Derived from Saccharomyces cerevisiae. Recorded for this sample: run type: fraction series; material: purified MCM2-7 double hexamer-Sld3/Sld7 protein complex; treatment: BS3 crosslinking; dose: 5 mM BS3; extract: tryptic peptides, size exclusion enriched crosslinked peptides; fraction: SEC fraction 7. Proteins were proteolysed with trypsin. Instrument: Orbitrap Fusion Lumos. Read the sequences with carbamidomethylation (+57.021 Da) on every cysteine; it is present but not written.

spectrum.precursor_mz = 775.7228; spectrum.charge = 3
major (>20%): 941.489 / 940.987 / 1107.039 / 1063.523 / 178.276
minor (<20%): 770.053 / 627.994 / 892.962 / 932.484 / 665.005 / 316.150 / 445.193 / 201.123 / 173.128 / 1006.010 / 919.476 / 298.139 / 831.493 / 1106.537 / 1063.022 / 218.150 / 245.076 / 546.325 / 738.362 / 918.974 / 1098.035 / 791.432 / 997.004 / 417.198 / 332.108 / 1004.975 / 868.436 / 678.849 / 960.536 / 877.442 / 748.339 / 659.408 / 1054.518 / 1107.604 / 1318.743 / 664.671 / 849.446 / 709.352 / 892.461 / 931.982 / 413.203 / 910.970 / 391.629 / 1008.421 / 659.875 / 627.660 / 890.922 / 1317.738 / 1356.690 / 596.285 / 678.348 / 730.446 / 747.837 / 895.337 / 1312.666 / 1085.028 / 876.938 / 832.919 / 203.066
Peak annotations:
173.128: a_2
201.123: b_2
218.150: y_2
298.139: b_3-H2O
316.150: b_3
332.108: internal SDE
417.198: a_4
445.193: b_4
546.325: y_5
659.408: y_6
730.446: y_7
770.053: prec-NH3^3
831.493: y_8
892.461: y_16^2
895.337: b_8
931.982: y_17-H2O^2
940.987: y_17^2
960.536: y_9
997.004: y_18-NH3^2
1008.421: b_9
1054.518: y_19-NH3^2
1063.022: y_19^2
1106.537: y_20^2
1107.604: y_10
1317.738: y_12
1318.743: y_12 isotope
Sequences that fit:
  LSDEPSDIIPLFETAITQVAK and a calcium ion in place of two protons (+37.947 Da), position not fixed by the fragments, strong, 90%
Protein's organism: Saccharomyces cerevisiae
Measured neutral mass: 2324.147 Da